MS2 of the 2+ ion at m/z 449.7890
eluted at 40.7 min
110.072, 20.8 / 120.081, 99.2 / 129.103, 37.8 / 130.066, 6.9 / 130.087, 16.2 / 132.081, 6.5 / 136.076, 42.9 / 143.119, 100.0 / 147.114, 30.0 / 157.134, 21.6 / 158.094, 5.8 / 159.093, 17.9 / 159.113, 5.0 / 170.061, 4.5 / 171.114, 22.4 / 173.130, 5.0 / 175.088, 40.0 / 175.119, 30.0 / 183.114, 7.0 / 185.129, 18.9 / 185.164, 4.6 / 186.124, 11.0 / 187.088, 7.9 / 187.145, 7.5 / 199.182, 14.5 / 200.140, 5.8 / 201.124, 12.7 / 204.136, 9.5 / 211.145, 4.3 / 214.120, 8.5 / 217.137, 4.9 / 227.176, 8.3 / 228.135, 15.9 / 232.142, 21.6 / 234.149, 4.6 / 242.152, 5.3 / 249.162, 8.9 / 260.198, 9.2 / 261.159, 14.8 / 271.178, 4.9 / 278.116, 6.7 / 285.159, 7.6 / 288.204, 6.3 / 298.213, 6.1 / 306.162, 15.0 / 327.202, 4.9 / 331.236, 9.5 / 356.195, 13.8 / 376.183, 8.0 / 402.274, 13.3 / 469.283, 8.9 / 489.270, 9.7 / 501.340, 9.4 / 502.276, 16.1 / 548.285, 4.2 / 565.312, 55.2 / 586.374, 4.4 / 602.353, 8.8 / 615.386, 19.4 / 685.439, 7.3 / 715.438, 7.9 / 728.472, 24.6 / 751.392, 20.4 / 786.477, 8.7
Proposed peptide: GILNVAAIK
Estimated probability: 0.70
Not ruled out: GIINVAAIK [0.30]
These differ only by I and L, which have the same mass.
Measured neutral mass: 897.563 Da
Peak labels, assuming the first: 143.119 = a2 | 129.103 = y1-H2O | 147.114 = y1 | 728.472 = y7 | 171.114 = b2 | 615.386 = y6 | 130.087 = y1-NH3 | 356.195 = NVAA internal | 402.274 = y4 | 331.236 = y3 | 501.340 = y5 | 260.198 = y2 | 285.159 = NVA internal | 242.152 = VAA internal | 327.202 = LNV internal

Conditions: Proteins were proteolysed with trypsin. Which fragmentation method? HCD.